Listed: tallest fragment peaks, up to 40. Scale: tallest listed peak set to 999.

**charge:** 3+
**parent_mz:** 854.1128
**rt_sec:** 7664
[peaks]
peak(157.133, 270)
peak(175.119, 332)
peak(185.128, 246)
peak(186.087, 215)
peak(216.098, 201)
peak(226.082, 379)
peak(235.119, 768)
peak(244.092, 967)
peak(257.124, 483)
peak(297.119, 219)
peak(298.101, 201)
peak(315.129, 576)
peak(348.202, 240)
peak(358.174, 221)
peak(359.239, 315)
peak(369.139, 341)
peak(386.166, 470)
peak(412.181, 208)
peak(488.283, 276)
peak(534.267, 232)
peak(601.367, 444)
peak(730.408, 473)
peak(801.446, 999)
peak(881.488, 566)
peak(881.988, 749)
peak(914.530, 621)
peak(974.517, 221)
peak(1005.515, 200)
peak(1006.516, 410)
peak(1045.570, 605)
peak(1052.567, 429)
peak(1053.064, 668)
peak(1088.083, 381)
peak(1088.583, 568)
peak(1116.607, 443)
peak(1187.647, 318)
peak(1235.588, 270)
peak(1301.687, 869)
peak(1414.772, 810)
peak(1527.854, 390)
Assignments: 157.13: int(LA-CO) | 175.12: y(1) | 185.13: int(LA) | 186.09: int(AN) | 216.10: int(NE-CO) | 226.08: int(NE-H2O) | 235.12: int(PH) | 244.09: int(NE) | 257.12: b(3) | 297.12: int(ANE-H2O) | 315.13: int(ANE) | 348.20: int(PHL) | 358.17: a(4) | 359.24: y(3) | 369.14: b(4)-NH3 | 386.17: b(4) | 488.28: y(4) | 601.37: y(5) | 730.41: y(6) | 801.45: y(7) | 881.49: y(16)++ | 881.99: y(16)++ isotope | 914.53: y(8) | 974.52: y(18)++ | 1045.57: y(9) | 1052.57: y(20)++ | 1053.06: y(20)++ isotope | 1088.08: y(21)++ | 1088.58: y(21)++ isotope | 1116.61: y(10) | 1187.65: y(11) | 1301.69: y(12) | 1414.77: y(13) | 1527.85: y(14)
Candidates, best first:
1. AANEAGVGEPHLINAAMLAELEALR (99%)
Modified residues: none

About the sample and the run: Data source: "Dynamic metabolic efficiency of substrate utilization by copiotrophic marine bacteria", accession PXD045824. The study's record names Alteromonas macleodii and Ruegeria pomeroyi DSS-3. Recorded for this sample: strain: DSS-3; material: cells; medium: glucose + acetate. Proteins were proteolysed with trypsin. Spectra were acquired on Orbitrap Fusion.